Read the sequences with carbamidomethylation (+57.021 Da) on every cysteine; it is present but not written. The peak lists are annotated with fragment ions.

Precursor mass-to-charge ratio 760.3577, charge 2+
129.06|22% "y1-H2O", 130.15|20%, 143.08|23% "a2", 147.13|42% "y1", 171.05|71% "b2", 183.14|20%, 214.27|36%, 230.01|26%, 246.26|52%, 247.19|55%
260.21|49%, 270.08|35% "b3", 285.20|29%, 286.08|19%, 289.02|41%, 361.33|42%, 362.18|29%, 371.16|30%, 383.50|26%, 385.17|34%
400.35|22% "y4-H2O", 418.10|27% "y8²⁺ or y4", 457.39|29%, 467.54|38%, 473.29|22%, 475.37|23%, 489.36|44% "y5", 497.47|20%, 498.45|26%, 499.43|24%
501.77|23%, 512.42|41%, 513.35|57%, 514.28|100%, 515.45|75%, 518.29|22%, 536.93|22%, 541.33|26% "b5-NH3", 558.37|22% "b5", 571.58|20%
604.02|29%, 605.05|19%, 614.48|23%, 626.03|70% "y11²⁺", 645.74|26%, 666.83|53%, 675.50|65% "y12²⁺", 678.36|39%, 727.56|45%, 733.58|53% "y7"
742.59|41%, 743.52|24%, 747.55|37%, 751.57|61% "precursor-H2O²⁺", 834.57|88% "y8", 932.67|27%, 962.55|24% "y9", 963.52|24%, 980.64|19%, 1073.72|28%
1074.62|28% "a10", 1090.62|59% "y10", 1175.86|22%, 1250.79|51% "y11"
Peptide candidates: {"VAVCQQTEDAAEAK": 0.98}
Mods: only the fixed ones; Elemental formula: C61H102N18O25S; Calculated monoisotopic mass: 1518.6984 Da; Mass error: +1.6 ppm; Explained intensity: 36%; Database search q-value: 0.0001; From protein: DNA mismatch repair protein MutS (mutS, A0AAX3WD35); Residues: 110-123; Organism: Methylorubrum extorquens

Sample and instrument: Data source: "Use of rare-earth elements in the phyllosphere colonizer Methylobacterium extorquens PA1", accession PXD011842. Organism: Methylorubrum extorquens PA1. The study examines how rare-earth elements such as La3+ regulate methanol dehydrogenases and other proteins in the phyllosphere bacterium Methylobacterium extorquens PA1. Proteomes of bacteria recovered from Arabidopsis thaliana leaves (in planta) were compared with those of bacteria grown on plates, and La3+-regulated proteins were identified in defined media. Recorded for this sample: strain: PA1; material: bacterial cells. Enzyme used for proteolysis: trypsin. The fragmentation method was HCD, and the measurements were made on Orbitrap Fusion. Fragments were measured at unit resolution, so match them within 0.5 m/z.